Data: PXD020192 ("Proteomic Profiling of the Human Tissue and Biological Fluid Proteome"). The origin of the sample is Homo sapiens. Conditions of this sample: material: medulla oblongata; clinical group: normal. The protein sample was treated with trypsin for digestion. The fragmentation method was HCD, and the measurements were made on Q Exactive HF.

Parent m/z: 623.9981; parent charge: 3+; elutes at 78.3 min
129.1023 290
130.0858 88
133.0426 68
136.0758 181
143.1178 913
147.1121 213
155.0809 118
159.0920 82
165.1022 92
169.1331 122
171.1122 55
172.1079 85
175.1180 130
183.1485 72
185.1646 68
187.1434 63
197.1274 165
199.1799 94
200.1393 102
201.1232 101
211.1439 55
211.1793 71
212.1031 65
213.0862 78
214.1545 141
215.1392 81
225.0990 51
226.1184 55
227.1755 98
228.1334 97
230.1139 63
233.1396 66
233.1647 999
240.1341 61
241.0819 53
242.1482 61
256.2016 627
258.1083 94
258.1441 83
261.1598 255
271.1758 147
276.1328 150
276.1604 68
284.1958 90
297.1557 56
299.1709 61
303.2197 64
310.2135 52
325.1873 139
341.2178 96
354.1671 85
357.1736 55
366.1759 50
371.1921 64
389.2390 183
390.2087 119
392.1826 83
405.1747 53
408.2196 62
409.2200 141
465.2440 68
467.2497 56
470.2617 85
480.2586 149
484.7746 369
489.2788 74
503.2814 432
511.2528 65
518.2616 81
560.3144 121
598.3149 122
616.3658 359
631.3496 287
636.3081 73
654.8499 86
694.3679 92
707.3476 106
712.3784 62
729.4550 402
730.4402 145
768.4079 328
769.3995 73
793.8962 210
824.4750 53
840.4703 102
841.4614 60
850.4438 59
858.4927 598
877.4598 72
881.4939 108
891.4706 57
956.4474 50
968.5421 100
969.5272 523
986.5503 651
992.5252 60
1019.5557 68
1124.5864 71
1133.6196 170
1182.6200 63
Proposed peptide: [Carbamidomethyl]-LLYDLADQLHAAVGASR (probable, 85%); else another sequence or form (outside chance, 15%)
Modified residues: carbamidomethylation on the N-terminus
Elemental formula: C82H132N24O26
Calculated monoisotopic mass: 1868.9745 Da
Bond coverage: 13 of 16
Protein: Electron transfer flavoprotein subunit alpha, mitochondrial (ETFA, P13804)
Protein's organism: Homo sapiens
Precursor neutral mass: 1868.972 Da
Order taken from the database: Y3-D4, D7-Q8, A15-S16
Identified fragments: 175.1180 -> y1, 390.2087 -> y4, 489.2788 -> y5, 560.3144 -> y6, 631.3496 -> y7, 768.4079 -> y8, 881.4939 -> y9, 1124.5864 -> y11, 598.3149 -> y12^2, 654.8499 -> y13^2, 793.8962 -> y15^2, 850.4438 -> y16^2, 171.1122 -> b1, 284.1958 -> b2, 769.3995 -> b14^2, 992.5252 -> y10-17, 143.1178 -> a1, 256.2016 -> a2, 228.1334 -> internal AVG, 242.1482 -> internal AAV, 299.1709 -> internal AAVG, 357.1736 -> internal DQL, 392.1826 -> internal LYD, 136.0758 -> Y immonium